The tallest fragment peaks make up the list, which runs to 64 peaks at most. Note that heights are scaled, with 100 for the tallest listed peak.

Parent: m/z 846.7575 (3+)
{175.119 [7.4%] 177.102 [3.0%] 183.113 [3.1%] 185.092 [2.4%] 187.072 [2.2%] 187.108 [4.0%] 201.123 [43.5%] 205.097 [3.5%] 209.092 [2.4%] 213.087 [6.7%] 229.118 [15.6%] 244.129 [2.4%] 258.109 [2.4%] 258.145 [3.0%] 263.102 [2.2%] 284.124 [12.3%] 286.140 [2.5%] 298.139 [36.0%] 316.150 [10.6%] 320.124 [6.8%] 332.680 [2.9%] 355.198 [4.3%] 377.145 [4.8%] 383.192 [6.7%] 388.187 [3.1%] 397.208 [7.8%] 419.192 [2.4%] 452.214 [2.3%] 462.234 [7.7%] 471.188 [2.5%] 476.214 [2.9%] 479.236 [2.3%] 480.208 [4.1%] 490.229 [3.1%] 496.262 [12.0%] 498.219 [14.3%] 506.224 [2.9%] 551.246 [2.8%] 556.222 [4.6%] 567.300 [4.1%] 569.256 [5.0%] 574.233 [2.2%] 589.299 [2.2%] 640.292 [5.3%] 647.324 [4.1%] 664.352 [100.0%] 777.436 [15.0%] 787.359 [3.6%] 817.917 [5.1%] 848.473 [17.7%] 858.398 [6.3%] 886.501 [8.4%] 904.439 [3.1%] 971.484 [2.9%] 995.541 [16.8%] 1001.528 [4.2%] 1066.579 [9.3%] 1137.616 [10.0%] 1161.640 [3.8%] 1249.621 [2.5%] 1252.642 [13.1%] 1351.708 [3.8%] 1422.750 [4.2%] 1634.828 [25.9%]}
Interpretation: DISVGFDGIPDAVDAAFAIPAPSHR, 99%
Calculated mass: 2537.2551 Da; Precursor error: -1.7 ppm; Explained intensity: 83%; Cleavages seen: 15 of 24; Protein match: Vitronectin b (vtnb, A0A8C4D8N5); Position in protein: 207-231; Order not fixed by the main ion series: D1-I2, V4-I9, P10-D11, P22-H24
Fragment annotation: y1 = 175.119, GF-CO internal = 177.102, PS internal = 185.092, DA internal = 187.072, SV internal = 187.108, a2 = 201.123, GF internal = 205.097, PD internal = 213.087, b2 = 229.118, SVG internal = 244.129, DAA internal = 258.109, FD internal = 263.102, PDA internal = 284.124, DGI internal = 286.140, b3-H2O = 298.139, b3 = 316.150, GFD internal = 320.124, y6(2+) = 332.680, GFDG internal = 377.145, DGIP internal = 383.192, b4-H2O = 397.208, VGFD internal = 419.192, y4-NH3 = 479.236, y4 = 496.262, PDAVD internal = 498.219, y5 = 567.300, PDAVDA internal = 569.256, y6-NH3 = 647.324, y6 = 664.352, y7 = 777.436, y16(2+) = 817.917, y8 = 848.473, b9 = 904.439, y9 = 995.541, y10 = 1066.579, y11 = 1137.616, y12 = 1252.642, y13 = 1351.708, y14 = 1422.750, y16 = 1634.828

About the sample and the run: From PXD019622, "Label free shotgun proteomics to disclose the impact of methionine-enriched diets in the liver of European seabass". The biological source of the sample is Dicentrarchus labrax. The protease here was trypsin. Acquisition instrument: Q Exactive.